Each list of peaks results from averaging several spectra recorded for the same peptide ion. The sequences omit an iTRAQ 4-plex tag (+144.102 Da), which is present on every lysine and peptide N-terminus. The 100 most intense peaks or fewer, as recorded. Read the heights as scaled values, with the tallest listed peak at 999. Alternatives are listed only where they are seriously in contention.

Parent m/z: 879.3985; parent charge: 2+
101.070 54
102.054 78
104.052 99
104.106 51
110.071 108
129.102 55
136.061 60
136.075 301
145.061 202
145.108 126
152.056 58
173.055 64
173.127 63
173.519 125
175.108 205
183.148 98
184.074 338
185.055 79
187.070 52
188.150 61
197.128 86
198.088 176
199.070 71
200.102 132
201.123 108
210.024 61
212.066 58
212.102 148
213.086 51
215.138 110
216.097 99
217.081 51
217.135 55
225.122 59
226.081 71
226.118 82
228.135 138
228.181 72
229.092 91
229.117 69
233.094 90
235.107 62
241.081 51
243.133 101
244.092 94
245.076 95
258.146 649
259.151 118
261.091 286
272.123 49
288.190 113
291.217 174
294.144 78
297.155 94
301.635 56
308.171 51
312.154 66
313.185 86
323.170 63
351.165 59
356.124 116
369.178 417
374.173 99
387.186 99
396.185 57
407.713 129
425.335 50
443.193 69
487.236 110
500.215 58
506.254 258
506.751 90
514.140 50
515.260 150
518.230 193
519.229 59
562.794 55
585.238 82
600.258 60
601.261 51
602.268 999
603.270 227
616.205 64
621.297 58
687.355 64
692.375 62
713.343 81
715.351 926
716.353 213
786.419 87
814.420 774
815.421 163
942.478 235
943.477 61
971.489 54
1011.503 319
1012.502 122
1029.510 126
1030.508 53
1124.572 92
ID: NNNDLVQSIMELS[Phospho]G (very high)
PTMs: phosphorylation on S13
Formula: C66[13C]3H117N19[15N]O29PS
Intensity explained: 48%
Ion assignments: b4 (602.268); b5 (715.351); b6 (814.420); y3-H3PO4 (258.146); b8-H2O (1011.503); b7 (942.478); b4+i (603.270); b5+i (716.353); y2-H3PO4 (145.061); y5-H3PO4 (518.230); b6+i (815.421); b8 (1029.510); whole tag (145.108); b8-H2O+i (1012.502); y3-H3PO4+i (259.151); y3 (356.124); b3 (487.236); immonium M (104.052); int IME (374.173); y4-H3PO4 (387.186); a6 (786.419); b4-NH3 (585.238); immonium E (102.054); y5 (616.205); a5 (687.355); b7+i (943.477); y5-H3PO4+i (519.229); immonium Q (101.070); b8+i (1030.508)

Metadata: The material is from Plasmodium falciparum. MS/MS fragmentation: HCD.